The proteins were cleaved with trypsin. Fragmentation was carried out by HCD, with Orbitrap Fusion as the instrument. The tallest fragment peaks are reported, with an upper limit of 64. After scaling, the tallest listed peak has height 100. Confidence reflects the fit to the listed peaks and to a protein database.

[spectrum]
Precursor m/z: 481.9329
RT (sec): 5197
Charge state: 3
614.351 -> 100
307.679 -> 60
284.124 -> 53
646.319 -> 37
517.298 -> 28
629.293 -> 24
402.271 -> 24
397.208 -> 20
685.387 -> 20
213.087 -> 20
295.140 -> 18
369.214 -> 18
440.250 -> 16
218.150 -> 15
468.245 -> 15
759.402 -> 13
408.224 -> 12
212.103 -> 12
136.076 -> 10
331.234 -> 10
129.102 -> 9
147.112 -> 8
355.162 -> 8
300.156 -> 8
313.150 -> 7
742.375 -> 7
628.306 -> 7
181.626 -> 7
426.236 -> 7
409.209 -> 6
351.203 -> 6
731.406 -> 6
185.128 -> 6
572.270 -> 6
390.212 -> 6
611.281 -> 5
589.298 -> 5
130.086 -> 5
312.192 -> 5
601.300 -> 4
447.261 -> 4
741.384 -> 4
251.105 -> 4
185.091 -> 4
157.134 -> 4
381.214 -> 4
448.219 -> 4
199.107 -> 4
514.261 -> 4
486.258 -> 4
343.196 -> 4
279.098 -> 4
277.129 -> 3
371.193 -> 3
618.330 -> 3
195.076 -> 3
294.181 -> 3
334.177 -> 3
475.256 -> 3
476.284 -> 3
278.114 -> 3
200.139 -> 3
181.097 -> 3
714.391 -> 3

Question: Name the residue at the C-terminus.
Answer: Lysine, symbol K.

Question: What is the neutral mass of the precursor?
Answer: 1442.777 Da, where the mass equals 3 times (m/z − 1.00728).

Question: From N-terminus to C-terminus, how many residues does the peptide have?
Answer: Its length is 14 residues.

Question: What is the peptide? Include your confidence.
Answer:
- NPTLYGLAPDALAK [near certain, 99%]

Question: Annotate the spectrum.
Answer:
| m/z | ion |
|---|---|
| 129.102 | y1-H2O |
| 130.086 | y1-NH3 |
| 136.076 | Y immonium |
| 147.112 | y1 |
| 157.134 | int(LA-CO) |
| 181.097 | int(PT-H2O) |
| 185.091 | int(PD-CO) |
| 185.128 | int(LA) |
| 195.076 | b2-NH3 |
| 199.107 | int(PT) |
| 200.139 | y2-H2O |
| 212.103 | b2 |
| 213.087 | int(PD) |
| 218.150 | y2 |
| 284.124 | int(APD) |
| 294.181 | int(PTL-H2O) |
| 295.140 | b3-H2O |
| 300.156 | int(DAL) |
| 307.679 | y6 2+ |
| 312.192 | int(PTL) |
| 313.150 | b3 |
| 331.234 | y3 |
| 334.177 | int(LYG) |
| 343.196 | y7 2+ |
| 355.162 | int(APDA) |
| 371.193 | int(DALA) |
| 397.208 | int(LAPD) |
| 402.271 | y4 |
| 408.224 | b4-H2O |
| 409.209 | b4-NH3 |
| 426.236 | b4 |
| 447.261 | int(LYGL) |
| 468.245 | int(PDALA) |
| 475.256 | int(PTLY) |
| 517.298 | y5 |
| 572.270 | b5-NH3 |
| 589.298 | b5 |
| 614.351 | y6 |
| 628.306 | b6-H2O |
| 629.293 | b6-NH3 |
| 646.319 | b6 |
| 685.387 | y7 |
| 731.406 | a7 |
| 742.375 | b7-NH3 |
| 759.402 | b7 |